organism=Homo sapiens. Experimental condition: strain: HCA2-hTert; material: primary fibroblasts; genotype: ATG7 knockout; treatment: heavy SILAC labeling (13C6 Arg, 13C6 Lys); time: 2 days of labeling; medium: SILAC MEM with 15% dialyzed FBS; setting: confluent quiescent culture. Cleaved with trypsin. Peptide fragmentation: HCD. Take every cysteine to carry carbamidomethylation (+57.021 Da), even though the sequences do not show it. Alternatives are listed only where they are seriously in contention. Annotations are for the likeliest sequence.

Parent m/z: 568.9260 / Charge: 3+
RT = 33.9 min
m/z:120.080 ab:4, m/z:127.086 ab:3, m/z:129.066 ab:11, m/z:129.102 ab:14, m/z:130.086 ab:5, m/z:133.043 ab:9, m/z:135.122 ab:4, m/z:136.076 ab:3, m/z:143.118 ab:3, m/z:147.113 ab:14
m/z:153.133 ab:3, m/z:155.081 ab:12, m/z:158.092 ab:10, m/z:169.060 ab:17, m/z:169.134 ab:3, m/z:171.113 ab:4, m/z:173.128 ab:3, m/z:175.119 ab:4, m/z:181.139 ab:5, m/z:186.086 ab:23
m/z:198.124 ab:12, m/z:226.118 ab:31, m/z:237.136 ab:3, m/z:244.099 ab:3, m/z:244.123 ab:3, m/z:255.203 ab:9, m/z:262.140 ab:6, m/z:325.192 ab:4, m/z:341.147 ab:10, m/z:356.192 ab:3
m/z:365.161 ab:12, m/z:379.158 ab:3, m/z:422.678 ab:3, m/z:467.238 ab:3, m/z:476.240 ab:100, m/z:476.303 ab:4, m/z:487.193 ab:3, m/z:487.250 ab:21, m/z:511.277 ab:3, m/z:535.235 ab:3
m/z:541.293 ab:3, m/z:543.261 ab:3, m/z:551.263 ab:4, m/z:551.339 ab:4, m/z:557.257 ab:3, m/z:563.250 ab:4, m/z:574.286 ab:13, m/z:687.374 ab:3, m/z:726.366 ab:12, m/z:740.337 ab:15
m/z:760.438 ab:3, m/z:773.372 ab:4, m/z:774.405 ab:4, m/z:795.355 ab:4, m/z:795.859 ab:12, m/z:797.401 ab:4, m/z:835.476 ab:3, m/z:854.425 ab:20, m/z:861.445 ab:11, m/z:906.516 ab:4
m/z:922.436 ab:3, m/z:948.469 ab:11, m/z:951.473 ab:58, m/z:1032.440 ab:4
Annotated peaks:
147.113	y1 +K
262.140	y2 +D
487.250	y4 +PQ
574.286	y5 +S
687.374	y6 +I
774.405	y7 +S
861.445	y8 +S
948.469	y9 +S
543.261	y10(2+) +H
740.337	y13(2+) +SFC
226.118	b2 +PQ
379.158	b6(2+)
422.678	b7(2+) +S
129.102	y1-H2O
130.086	y1-NH3
557.257	y5-NH3
795.355	y14-H2O(2+)
795.859	y14-NH3(2+)
198.124	a2
563.250	precursor-NH3(3+)
341.147	internal-PQD
120.080	Imm-F
133.043	Imm-C(cam)
Rank 1: PQSFCHSSSISPQDK - secure, 99%
Elemental formula: C71H109N21O26S | Monoisotopic mass: 1703.7573 Da